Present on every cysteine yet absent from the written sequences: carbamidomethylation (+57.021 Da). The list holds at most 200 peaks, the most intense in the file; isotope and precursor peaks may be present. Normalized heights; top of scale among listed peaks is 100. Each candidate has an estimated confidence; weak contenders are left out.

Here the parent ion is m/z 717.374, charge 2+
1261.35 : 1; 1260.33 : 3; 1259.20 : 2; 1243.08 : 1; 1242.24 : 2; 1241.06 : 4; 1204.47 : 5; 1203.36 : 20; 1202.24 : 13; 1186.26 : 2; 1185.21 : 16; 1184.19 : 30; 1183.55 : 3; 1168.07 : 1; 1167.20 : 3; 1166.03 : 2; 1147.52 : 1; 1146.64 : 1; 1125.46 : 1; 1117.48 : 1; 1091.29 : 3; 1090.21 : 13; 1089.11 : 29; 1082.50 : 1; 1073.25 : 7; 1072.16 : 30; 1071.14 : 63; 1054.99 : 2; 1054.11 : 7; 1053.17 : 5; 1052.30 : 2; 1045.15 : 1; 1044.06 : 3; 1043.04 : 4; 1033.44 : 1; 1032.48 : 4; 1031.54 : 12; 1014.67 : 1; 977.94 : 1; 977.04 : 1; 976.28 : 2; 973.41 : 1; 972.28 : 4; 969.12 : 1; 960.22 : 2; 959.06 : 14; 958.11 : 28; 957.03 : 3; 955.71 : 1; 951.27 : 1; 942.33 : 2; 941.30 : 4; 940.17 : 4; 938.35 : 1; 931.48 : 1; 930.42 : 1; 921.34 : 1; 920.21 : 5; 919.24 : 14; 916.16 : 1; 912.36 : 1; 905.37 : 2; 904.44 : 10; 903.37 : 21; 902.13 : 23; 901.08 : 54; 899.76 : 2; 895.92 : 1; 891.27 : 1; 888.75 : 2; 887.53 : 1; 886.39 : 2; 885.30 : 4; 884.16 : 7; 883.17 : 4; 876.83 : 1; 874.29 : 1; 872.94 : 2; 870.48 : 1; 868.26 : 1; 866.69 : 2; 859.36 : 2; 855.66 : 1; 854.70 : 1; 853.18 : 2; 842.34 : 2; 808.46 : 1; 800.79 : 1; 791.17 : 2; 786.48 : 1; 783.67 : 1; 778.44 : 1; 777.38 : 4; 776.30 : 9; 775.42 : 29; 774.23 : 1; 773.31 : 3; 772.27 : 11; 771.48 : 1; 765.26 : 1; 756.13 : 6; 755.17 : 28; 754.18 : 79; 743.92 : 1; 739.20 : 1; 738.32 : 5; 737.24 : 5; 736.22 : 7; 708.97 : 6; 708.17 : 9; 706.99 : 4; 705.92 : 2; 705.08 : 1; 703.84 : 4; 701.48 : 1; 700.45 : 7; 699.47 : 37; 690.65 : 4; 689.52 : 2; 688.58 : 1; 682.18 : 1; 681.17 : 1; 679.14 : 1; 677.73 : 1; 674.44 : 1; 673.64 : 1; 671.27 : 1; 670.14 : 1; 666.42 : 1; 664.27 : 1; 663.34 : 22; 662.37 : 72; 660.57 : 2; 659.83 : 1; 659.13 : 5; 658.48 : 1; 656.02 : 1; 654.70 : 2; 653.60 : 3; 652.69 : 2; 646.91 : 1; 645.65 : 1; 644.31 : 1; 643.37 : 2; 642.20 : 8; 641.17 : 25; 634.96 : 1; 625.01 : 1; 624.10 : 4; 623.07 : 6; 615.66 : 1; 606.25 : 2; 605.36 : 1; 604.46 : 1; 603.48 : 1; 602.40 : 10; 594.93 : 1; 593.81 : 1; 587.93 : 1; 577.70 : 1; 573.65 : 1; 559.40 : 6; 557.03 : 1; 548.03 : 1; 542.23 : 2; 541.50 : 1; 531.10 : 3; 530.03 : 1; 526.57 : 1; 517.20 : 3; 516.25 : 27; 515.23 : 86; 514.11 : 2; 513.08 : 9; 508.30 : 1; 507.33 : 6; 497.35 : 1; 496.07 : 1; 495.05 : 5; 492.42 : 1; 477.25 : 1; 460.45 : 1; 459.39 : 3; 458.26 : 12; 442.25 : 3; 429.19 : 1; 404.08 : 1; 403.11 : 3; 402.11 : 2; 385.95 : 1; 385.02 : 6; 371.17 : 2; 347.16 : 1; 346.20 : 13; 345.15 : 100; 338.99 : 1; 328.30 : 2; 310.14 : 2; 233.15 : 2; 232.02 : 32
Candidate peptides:
1. ETGDQQLFGILGR	firm, 99%
Elemental formula: C62H100N18O21; Theoretical neutral mass: 1432.7310 Da; Bonds covered: 9 of 12; Neutral mass: 1432.733 Da; Residues whose order the peaks leave open: E1-T2, G3-D4, G12-R13
Assignments: y_3 (345.15); y_5 (515.23); b_7-H2O (754.18); y_6 (662.37); y_2 (232.02); y_7 (775.42); y_5 13C (516.25); b_6-H2O (641.17); y_6 13C (663.34); y_11 (1203.36); b_8 (919.24); b_11 (1202.24); y_9 (1031.54); y_4 (458.26); b_7 (772.27); y_11^2 (602.40); b_5-H2O (513.08); y_7 13C (776.30); precursor-H2O^2 (708.17); b_4-H2O (385.02); b_8 13C (920.21); y_11 13C (1204.47); b_6 (659.13); y_9 13C (1032.48); b_7 13C (773.31); y_4 13C (459.39); b_5 (531.10); b_4 (403.11); b_9 (976.28); b_5-H2O 13C (514.11); b_4 13C (404.08); b_4-H2O 13C (385.95)

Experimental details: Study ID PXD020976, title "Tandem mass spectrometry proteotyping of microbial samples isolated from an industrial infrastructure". Proteins were digested with trypsin. Mass spectrometer used: LTQ Orbitrap. Fragment tolerance: 0.5 m/z.